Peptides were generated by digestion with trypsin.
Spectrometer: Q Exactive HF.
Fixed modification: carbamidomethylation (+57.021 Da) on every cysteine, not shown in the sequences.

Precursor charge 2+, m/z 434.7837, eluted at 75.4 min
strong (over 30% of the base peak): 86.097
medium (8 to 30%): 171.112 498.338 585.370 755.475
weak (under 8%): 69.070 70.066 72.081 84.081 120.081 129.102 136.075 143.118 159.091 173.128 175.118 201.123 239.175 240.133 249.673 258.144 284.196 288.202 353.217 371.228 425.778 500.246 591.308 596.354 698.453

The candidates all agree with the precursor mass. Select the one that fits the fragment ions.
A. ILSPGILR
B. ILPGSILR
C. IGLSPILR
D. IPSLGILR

Chosen: C (IGLSPILR). Compare the matched b and y ions: 3 for A, 3 for B, 10 for C and 3 for D.

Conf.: firm, 99%
What each peak is: y1 at 175.12; y2 at 288.20; y4 at 498.34; y4(2+) at 249.67; y5 at 585.37; y6 at 698.45; y7 at 755.48; b2 at 171.11; b3 at 284.20; b4 at 371.23; b4-H2O at 353.22; a2 at 143.12; prec-H2O(2+) at 425.78; int LS-CO at 173.13; int LS at 201.12; int GLS-H2O at 240.13; int GLS at 258.14; Imm-P at 70.07; Imm-L/I at 86.10